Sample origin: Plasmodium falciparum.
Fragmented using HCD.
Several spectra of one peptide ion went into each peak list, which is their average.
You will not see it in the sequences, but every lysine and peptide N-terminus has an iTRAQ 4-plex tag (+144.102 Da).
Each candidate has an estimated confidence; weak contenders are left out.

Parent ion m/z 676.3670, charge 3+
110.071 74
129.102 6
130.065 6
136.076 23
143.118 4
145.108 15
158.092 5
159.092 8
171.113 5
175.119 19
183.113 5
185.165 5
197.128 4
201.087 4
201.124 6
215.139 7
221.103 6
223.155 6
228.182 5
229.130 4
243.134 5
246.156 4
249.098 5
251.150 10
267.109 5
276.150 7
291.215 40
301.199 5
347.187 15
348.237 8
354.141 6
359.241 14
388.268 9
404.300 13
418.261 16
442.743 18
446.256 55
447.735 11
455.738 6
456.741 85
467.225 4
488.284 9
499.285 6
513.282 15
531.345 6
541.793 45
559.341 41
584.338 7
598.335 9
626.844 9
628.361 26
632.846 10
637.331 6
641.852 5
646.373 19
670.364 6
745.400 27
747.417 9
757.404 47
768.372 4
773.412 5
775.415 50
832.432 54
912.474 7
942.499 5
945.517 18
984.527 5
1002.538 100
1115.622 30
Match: MAVISEHLGLSWAELAR
Assignment confidence: almost certain, 99%
Modified residues: only the fixed ones
Elemental formula: C88[13C]3H147N24[15N]O25S
Theoretical neutral mass: 2026.0792 Da
Share of listed intensity explained: 84%
Bond coverage: 15 of 16
Assigned peaks: 110.071 is immonium H, 143.118 is AV-CO internal, 145.108 is intact tag, 158.092 is y1-NH3+, 159.092 is immonium W, 171.113 is AV internal, 175.119 is y1+, 183.113 is IS-H2O internal, 201.087 is AE internal, 201.124 is IS internal, 215.139 is EL-CO internal, 223.155 is HL-CO internal, 229.130 is y2-NH3+, 243.134 is EL internal, 246.156 is y2+, 249.098 is EH-H2O internal, 251.150 is HL internal, 267.109 is EH internal, 276.150 is b1+, 347.187 is b2+, 354.141 is SEH internal, 359.241 is y3+, 418.261 is a3+, 446.256 is b3+, 447.735 is b7-H2O++, 456.741 is b7++, 467.225 is ISEH internal, 488.284 is y4+, 513.282 is b8++, 531.345 is a4+, 541.793 is b9++, 559.341 is b4+, 598.335 is b10++, 626.844 is y11++, 628.361 is b5-H2O+, 632.846 is b11-H2O++, 641.852 is b11++, 646.373 is b5+, 670.364 is p-H2O+++, 745.400 is y6+, 747.417 is a6+, 757.404 is b6-H2O+, 775.415 is b6+, 832.432 is y7+, 912.474 is b7+, 945.517 is y8+, 984.527 is y9-H2O+, 1002.538 is y9+, 1115.622 is y10+